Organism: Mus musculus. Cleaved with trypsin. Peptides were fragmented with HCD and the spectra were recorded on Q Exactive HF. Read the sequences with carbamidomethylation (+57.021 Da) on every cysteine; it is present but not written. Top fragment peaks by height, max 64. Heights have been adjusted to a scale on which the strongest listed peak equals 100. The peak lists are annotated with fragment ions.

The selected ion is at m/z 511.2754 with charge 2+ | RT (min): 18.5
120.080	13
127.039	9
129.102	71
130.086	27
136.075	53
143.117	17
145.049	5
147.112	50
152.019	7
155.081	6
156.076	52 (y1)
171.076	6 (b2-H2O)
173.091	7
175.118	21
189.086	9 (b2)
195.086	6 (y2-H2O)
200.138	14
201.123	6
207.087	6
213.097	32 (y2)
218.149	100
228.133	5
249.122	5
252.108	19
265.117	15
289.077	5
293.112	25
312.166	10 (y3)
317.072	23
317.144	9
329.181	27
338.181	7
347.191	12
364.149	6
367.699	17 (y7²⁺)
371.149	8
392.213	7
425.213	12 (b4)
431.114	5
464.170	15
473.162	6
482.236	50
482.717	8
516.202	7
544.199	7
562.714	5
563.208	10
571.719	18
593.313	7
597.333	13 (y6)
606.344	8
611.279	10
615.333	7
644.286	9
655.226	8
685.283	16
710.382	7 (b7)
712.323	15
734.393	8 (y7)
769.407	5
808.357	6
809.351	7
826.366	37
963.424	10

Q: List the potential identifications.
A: TSVHSVVVGH
Conf.: 99%